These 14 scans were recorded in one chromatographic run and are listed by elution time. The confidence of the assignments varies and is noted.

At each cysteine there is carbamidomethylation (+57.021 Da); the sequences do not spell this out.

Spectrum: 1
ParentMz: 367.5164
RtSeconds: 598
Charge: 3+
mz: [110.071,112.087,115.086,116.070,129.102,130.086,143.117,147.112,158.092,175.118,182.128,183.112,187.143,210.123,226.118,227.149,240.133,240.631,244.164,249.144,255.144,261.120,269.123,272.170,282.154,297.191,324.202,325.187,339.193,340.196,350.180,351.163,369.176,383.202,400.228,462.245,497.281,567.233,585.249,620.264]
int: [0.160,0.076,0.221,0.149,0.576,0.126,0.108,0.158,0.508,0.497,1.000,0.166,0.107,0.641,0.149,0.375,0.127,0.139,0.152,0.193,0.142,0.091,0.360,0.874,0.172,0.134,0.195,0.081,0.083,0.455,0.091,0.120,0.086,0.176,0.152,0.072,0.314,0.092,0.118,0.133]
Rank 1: EKEESPQPR selected as M+1 (almost certain, 99%)
Bonds covered: 4 of 8
Assignments: {"112.087": "R-NH3 immonium", "158.092": "y1-NH3", "175.118": "y1", "240.133": "b2-H2O", "240.631": "y4-NH3++", "249.144": "y4++", "255.144": "y2-NH3", "272.170": "y2", "369.176": "b3-H2O", "383.202": "y3-NH3", "400.228": "y3", "497.281": "y4", "585.249": "b5-H2O"}

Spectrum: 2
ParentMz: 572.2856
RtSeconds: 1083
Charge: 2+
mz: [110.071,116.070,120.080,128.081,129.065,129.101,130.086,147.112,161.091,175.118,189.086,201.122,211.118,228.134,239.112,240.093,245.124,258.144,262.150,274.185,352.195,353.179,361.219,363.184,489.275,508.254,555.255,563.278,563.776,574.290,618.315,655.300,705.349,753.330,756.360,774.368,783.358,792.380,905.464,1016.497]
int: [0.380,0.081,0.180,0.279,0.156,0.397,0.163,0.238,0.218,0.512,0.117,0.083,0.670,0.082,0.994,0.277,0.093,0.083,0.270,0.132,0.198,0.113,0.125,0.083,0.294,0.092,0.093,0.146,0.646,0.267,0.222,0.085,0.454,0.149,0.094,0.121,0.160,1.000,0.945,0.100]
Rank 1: not identified

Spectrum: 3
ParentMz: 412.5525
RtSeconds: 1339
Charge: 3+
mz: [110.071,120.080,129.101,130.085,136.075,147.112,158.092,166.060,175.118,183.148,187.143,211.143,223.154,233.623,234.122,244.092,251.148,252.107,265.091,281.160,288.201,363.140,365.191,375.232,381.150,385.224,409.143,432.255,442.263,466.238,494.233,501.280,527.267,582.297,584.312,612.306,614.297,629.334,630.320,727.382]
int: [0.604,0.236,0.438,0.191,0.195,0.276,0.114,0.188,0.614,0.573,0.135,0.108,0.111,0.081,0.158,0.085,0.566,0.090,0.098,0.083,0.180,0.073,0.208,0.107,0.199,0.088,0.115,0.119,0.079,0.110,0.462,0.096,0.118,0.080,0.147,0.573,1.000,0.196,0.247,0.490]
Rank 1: LHNELQS[-18.0106]GSLR (highly likely, 90%)
Bonds covered: 9 of 10
Assignments: {"110.071": "H immonium", "158.092": "y1-NH3", "175.118": "y1", "223.154": "a2", "244.092": "internal NE", "251.148": "b2", "252.107": "internal HN", "288.201": "y2", "363.140": "internal HNE-H2O", "365.191": "b3", "375.232": "y3", "381.150": "internal HNE", "432.255": "y4", "466.238": "a4", "494.233": "b4", "501.280": "y5", "612.306": "y6-NH3", "629.334": "y6"}

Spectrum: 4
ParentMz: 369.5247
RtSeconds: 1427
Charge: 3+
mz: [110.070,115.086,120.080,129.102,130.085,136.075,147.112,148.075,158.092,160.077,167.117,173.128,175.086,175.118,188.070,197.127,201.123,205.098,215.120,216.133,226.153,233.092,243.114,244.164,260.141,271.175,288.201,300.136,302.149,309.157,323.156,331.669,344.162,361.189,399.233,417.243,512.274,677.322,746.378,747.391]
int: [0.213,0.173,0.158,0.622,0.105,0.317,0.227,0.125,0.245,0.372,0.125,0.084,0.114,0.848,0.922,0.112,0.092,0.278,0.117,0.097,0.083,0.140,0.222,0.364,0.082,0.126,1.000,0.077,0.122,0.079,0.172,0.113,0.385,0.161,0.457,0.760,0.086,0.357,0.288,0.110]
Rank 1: KMTPS[-18.0106]YEIR (more likely than not, 80%) / KMTPSYE[-18.0106]IR (less likely, 5%) / none of these (less likely, 15%)
Positional isomers that this scan does not fully resolve.
Assignments, assuming the first: {"136.075": "Y immonium", "158.092": "y1-NH3", "175.118": "y1", "205.098": "internal MT-CO", "233.092": "internal MT", "243.114": "b2-NH3", "260.141": "b2", "271.175": "y2-NH3", "288.201": "y2", "344.162": "b3-NH3", "361.189": "b3", "399.233": "y3-H2O", "417.243": "y3", "746.378": "y6"}

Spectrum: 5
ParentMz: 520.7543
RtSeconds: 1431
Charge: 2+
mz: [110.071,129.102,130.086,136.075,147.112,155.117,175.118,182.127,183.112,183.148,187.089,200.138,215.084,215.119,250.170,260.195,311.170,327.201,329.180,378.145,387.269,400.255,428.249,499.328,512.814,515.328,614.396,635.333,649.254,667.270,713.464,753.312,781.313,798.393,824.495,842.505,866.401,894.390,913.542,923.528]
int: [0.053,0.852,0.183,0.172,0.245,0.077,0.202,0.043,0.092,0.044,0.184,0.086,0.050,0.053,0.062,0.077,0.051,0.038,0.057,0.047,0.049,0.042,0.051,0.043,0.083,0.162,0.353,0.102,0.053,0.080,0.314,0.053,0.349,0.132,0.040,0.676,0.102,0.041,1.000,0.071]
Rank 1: unknown

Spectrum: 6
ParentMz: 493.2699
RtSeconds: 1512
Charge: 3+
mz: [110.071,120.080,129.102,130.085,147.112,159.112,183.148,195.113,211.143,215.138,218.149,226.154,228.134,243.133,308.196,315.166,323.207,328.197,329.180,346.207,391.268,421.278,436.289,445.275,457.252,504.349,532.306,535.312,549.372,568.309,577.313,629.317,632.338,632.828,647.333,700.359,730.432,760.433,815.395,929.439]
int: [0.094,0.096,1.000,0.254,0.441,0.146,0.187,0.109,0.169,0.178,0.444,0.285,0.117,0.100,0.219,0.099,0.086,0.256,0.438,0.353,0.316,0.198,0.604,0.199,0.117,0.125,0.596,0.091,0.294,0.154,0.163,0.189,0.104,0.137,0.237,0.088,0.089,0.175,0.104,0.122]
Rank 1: KPPLLNN[-17.0265]ADSVQAK (about even, 45%) / KPPLLN[-17.0265]NADSVQAK (less likely, 30%) / none of these (less likely, 25%)
Positional isomers that this scan does not fully resolve.
Assignments, assuming the first: {"129.102": "y1-H2O", "130.085": "y1-NH3", "147.112": "y1", "183.148": "internal PL-CO", "195.113": "internal PP", "211.143": "internal PL", "218.149": "y2", "226.154": "b2", "228.134": "internal LN", "308.196": "internal PPL", "315.166": "y6-H2O++", "323.207": "b3", "328.197": "y3-H2O", "329.180": "y3-NH3", "346.207": "y3", "421.278": "internal PPLL", "436.289": "b4", "445.275": "y4", "532.306": "y5", "549.372": "b5", "629.317": "y6-H2O", "632.338": "internal PPLLNN[-17.0265]", "647.333": "y6", "700.359": "y7-H2O", "760.433": "b7"}

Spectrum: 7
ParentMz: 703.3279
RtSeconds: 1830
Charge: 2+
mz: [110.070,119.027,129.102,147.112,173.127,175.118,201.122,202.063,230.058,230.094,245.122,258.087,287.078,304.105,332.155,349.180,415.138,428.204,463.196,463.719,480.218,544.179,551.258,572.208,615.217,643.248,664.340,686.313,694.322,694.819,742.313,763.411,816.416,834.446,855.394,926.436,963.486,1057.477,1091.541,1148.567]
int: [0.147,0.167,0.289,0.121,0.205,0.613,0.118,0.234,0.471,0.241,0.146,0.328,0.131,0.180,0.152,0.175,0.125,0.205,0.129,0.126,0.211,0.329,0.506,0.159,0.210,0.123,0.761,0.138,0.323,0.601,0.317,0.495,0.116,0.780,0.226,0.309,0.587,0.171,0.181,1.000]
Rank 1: no confident match

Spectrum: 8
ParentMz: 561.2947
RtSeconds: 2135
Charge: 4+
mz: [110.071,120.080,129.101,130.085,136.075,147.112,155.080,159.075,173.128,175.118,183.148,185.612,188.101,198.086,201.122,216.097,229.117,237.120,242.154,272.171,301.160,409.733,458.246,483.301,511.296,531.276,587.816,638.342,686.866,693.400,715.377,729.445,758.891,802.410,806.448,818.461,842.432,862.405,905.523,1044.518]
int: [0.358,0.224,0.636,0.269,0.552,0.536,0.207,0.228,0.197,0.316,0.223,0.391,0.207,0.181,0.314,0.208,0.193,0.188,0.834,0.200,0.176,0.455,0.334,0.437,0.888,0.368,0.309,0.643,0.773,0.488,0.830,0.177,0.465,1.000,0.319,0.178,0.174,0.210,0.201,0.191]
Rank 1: SRGPIQSSGPTIQDYLNRPR (almost certain, 99%)
Bonds covered: 12 of 19
Assignments: {"136.075": "Y immonium", "155.080": "internal GP", "175.118": "y1", "188.101": "internal QS-CO", "198.086": "internal QS-H2O", "216.097": "internal QS", "272.171": "y2", "301.160": "b3", "409.733": "y6++", "458.246": "y11+++", "483.301": "a5", "511.296": "b5", "531.276": "y8++", "587.816": "y9++", "638.342": "y10++", "686.866": "y11++", "715.377": "y12++", "758.891": "y13++", "802.410": "y14++", "818.461": "y6", "1044.518": "y8-NH3"}

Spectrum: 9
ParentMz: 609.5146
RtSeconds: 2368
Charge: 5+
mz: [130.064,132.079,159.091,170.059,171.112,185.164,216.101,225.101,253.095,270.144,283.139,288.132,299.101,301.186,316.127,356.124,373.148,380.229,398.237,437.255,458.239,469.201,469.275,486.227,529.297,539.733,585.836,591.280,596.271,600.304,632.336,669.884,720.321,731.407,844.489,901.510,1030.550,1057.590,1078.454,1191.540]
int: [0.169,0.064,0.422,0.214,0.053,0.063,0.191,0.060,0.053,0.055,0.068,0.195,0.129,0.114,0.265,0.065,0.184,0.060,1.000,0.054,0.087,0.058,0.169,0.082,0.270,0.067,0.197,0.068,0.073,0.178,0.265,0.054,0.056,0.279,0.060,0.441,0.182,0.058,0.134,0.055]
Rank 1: SPHRPILQAGLPANQTAVLGSDVEFHCK selected as M+1 (highly likely, 90%)
Bonds covered: 7 of 27
Assignments: {"529.297": "b10++", "539.733": "y9++", "585.836": "b11++", "591.280": "y4", "596.271": "y10++", "669.884": "b13++", "720.321": "y5", "1057.590": "b10", "1078.454": "y9", "1191.540": "y10"}

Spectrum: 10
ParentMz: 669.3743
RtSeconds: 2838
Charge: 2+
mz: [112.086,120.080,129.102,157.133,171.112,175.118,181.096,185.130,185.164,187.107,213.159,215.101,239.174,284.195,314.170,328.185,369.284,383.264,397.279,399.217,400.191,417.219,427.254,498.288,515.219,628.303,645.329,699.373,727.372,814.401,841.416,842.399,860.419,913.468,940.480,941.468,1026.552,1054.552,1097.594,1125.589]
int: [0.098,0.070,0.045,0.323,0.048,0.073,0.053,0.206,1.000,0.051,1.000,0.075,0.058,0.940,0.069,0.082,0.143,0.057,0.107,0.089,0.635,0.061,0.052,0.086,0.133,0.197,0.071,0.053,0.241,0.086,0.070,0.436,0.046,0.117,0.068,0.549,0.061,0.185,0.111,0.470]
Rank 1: unidentified

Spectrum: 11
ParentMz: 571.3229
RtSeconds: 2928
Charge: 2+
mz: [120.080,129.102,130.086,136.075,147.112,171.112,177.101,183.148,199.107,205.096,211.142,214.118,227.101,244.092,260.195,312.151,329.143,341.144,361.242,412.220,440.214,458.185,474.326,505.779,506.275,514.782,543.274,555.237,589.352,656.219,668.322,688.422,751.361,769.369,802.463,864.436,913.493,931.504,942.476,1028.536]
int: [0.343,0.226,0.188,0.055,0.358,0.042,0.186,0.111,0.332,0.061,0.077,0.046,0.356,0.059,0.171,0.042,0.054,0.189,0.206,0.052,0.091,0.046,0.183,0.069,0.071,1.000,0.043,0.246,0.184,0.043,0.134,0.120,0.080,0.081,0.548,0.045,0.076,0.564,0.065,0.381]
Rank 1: IPENVDITLK (almost certain, 99%)
Bonds covered: 9 of 9
Assignments: {"129.102": "y1-H2O", "130.086": "y1-NH3", "147.112": "y1", "183.148": "a2", "199.107": "internal PE-CO", "211.142": "b2", "214.118": "internal NV", "227.101": "internal PE", "244.092": "internal EN", "260.195": "y2", "329.143": "internal NVD", "341.144": "internal PEN", "361.242": "y3", "440.214": "internal PENV", "458.185": "internal ENVD", "474.326": "y4", "505.779": "y9-H2O++", "514.782": "y9++", "555.237": "internal PENVD", "589.352": "y5", "668.322": "b6", "688.422": "y6", "802.463": "y7", "864.436": "b8-H2O", "913.493": "y8-H2O", "931.504": "y8"}

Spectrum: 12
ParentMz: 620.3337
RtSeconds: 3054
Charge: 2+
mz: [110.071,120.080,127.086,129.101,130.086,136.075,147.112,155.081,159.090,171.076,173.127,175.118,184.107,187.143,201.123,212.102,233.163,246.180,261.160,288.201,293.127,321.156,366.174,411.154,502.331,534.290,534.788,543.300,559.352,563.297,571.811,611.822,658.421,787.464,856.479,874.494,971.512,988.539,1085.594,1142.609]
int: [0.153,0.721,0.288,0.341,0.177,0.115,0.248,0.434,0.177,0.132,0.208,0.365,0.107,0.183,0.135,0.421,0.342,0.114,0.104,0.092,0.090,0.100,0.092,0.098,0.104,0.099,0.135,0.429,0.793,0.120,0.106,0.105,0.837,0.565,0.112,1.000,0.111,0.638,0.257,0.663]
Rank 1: PGPNSEVGTILR (almost certain, 99%)
Bonds covered: 10 of 11
Assignments: {"127.086": "a2", "155.081": "b2", "175.118": "y1", "184.107": "internal PN-CO", "212.102": "internal PN", "288.201": "y2", "366.174": "b4", "502.331": "y4", "534.290": "y10-H2O++", "534.788": "y10-NH3++", "543.300": "y10++", "559.352": "y5", "563.297": "y11-NH3++", "571.811": "y11++", "611.822": "precursor-NH3++", "658.421": "y6", "787.464": "y7", "856.479": "y8-H2O", "874.494": "y8", "971.512": "y9-NH3", "988.539": "y9", "1085.594": "y10", "1142.609": "y11"}

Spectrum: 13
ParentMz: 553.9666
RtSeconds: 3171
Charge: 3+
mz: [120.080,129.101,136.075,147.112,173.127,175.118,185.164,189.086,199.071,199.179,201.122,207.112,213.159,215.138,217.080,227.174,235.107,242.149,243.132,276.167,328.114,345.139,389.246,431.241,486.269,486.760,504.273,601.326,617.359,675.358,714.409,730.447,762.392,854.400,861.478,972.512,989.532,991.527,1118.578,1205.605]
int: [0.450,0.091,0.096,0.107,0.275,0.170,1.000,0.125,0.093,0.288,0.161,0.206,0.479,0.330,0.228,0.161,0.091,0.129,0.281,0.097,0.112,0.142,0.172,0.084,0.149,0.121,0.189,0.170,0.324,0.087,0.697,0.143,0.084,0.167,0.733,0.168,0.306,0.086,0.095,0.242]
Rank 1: VLLESEQFLT[-18.0106]ELTR (about even, 55%) / VLLESEQFLTE[-18.0106]LTR (less likely, 30%)
Positional isomers that this scan does not fully resolve.
Assignments, assuming the first: {"120.080": "F immonium", "175.118": "y1", "185.164": "a2", "189.086": "internal ES-CO", "199.071": "internal ES-H2O", "199.179": "internal LL-CO", "213.159": "b2", "215.138": "internal LT", "217.080": "internal ES", "227.174": "internal LL", "243.132": "internal LE", "276.167": "y2", "345.139": "internal SEQ", "389.246": "y3", "431.241": "y7++", "486.269": "y8-H2O++", "486.760": "y8-NH3++", "601.326": "y5", "714.409": "y6", "861.478": "y7", "972.512": "y8-NH3", "989.532": "y8", "1118.578": "y9", "1205.605": "y10"}

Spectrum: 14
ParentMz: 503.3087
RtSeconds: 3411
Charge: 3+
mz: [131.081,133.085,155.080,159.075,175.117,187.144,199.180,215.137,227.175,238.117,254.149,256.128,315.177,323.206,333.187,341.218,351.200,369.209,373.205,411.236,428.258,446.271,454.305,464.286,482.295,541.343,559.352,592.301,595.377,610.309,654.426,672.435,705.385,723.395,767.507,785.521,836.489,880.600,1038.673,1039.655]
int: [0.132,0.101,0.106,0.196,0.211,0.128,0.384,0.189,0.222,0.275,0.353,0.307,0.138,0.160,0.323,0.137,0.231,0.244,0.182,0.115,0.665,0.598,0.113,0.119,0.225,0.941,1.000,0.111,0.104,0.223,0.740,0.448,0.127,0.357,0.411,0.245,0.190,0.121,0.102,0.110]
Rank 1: ASITPGT[-18.0106]ILIILTGR (more likely than not, 75%) / ASITPGTILIILT[-18.0106]GR (less likely, 5%) / none of these (less likely, 20%)
Positional isomers that this scan does not fully resolve.
Assignments, assuming the first: {"131.081": "a2", "155.080": "internal PG", "159.075": "b2", "175.117": "y1", "187.144": "internal IT-CO", "199.180": "internal IL-CO", "215.137": "internal IT", "227.175": "internal IL", "238.117": "internal PGT[-18.0106]", "254.149": "b3-H2O", "256.128": "internal TPG", "315.177": "y3-H2O", "333.187": "y3", "351.200": "internal PGT[-18.0106]I", "369.209": "internal ITPG", "373.205": "b4", "428.258": "y4-H2O", "446.271": "y4", "464.286": "internal PGT[-18.0106]IL", "541.343": "y5-H2O", "559.352": "y5", "592.301": "b7-H2O", "610.309": "b7", "654.426": "y6-H2O", "672.435": "y6", "705.385": "b8-H2O", "723.395": "b8", "767.507": "y7-H2O", "785.521": "y7", "836.489": "b9", "880.600": "y8-H2O", "1038.673": "y10"}

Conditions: The sample comes from Homo sapiens. Recorded for this sample: strain: A549; material: cell lysate immunoprecipitate; extract: anti-FLAG immunoprecipitation. Proteins were proteolysed with trypsin. Instrument = Orbitrap Exploris 480; fragmentation = HCD.